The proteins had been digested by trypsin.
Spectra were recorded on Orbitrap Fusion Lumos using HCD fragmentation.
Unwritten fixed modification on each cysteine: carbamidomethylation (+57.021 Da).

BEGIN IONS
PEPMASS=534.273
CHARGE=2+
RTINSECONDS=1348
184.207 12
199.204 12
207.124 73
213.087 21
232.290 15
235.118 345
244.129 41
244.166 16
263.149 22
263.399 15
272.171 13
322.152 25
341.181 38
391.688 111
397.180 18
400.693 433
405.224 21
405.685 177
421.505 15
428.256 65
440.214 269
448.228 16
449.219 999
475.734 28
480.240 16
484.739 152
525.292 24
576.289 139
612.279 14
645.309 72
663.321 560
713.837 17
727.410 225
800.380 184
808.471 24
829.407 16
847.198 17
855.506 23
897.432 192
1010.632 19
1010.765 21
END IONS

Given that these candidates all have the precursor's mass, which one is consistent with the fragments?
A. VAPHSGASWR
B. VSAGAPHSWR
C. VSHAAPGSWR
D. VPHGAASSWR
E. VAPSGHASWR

A, sequence VAPHSGASWR.

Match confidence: 0.99
Annotation: 448.23: y3, 576.29: y5, 663.32: y6, 800.38: y7, 400.69: y7^2+, 897.43: y8, 449.22: y8^2+, 484.74: y9^2+, 405.22: b4, 645.31: y6-18, 391.69: y7-18^2+, 440.21: y8-18^2+, 475.73: y9-18^2+, 207.12: internal PH-28, 235.12: internal PH, 322.15: internal PHS